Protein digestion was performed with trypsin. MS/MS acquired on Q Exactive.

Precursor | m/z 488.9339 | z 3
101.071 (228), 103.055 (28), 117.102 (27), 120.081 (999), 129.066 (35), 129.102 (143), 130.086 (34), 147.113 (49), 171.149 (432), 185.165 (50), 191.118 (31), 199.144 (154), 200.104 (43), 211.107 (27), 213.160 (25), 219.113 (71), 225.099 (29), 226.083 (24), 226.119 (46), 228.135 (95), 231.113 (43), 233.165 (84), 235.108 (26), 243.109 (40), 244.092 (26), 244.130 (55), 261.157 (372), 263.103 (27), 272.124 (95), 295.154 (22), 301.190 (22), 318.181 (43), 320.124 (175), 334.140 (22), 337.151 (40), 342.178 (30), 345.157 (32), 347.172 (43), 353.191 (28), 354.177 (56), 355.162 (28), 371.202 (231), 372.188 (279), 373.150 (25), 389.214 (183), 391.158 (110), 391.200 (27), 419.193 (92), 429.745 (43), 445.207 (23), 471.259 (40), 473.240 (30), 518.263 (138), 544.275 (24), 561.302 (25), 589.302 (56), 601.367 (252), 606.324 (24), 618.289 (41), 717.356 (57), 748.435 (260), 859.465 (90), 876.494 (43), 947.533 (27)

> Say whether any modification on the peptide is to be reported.
No, none to report.

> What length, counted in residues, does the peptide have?
Number of residues: 13.

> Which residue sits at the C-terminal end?
K, lysine.

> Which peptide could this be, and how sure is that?
VVGDFAQFLVQNK
Estimated confidence: almost certain

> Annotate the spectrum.
y1: 147.113
y2: 261.157
y3: 389.214
y5: 601.367
y5++: 301.190
y6: 748.435
y7: 876.494
y8: 947.533
b2: 199.144
b5: 518.263
b6: 589.302
b7: 717.356
y1-H2O: 129.102
y1-NH3: 130.086
y2-NH3: 244.130
y3-H2O: 371.202
y3-NH3: 372.188
y4-NH3: 471.259
y7-NH3: 859.465
a2: 171.149
a6: 561.302
int. LV-CO: 185.165
int. FA-CO: 191.118
int. AQ: 200.104
int. LV: 213.160
int. FA: 219.113
int. VQ: 228.135
int. DF-CO: 235.108
int. QN: 243.109
int. DF: 263.103
int. VGD: 272.124
int. GDF: 320.124
int. DFA: 334.140
int. VQN: 342.178
int. FAQ: 347.172
int. VGDF: 419.193
imm(Q): 101.071
imm(F): 120.081

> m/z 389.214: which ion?
mz=389.214; ion=y3; description=the last 3 residues (QNK), charge 1+

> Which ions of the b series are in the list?
b2, b5, b6 and b7.

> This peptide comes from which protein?
pyruvate carboxylase (BN1205_032410, V4YQK1), residues 1127 to 1139.